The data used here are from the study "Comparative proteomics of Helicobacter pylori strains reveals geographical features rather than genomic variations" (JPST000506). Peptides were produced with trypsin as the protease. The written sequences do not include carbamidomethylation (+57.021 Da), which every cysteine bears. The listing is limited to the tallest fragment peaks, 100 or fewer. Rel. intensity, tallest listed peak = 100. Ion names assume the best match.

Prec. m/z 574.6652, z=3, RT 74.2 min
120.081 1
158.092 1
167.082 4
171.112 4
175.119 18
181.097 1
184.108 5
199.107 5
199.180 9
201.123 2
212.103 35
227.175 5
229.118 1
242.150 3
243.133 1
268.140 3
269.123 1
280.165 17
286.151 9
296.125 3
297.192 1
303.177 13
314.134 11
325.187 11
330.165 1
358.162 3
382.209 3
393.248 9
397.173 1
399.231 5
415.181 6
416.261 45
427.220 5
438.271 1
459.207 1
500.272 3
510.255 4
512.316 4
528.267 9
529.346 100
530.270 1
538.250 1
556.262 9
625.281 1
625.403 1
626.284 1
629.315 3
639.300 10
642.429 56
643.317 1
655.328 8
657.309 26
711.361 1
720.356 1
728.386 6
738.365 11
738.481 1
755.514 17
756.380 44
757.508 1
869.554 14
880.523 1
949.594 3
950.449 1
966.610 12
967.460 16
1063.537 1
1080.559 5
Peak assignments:
175.119 y1 +R
303.177 y2 +Q
416.261 y3 +L
529.346 y4 +L
642.429 y5 +L
755.514 y6 +L
869.554 y7 +N
966.610 y8 +P
199.107 b2 +TP
415.181 b4 +TD
528.267 b5 +L
657.309 b6 +E
756.380 b7 +V
1080.559 b10 +PNL
158.092 y1-NH3
286.151 y2-NH3
399.231 y3-NH3
512.316 y4-NH3
625.403 y5-NH3
738.481 y6-NH3
181.097 b2-H2O
397.173 b4-H2O
510.255 b5-H2O
639.300 b6-H2O
738.365 b7-H2O
950.449 b9-NH3
1063.537 b10-NH3
171.112 a2
500.272 a5
629.315 a6
728.386 a7
184.108 int(PN-CO)
199.180 int(LL-CO)
201.123 int(DL-CO)
212.103 int(PN)
227.175 int(LL)
229.118 int(DL)
242.150 int(LQ)
243.133 int(LE)
296.125 int(PTD-H2O)
314.134 int(PTD)
325.187 int(PNL)
330.165 int(TDL)
358.162 int(DLE)
427.220 int(PTDL)
438.271 int(PNLL)
459.207 int(TDLE)
556.262 int(PTDLE)
655.328 int(PTDLEV)
Candidate: TPTDLEVPNLLLLQR
Match confidence: very high, 98%
Calculated monoisotopic mass: 1720.9723 Da; Precursor mass error: +0.8 ppm; Share of listed intensity explained: 89%; Backbone bonds with an ion: 12 of 14; Neutral mass: 1720.974 Da; Order not fixed by the main ion series: T1-P2, T3-D4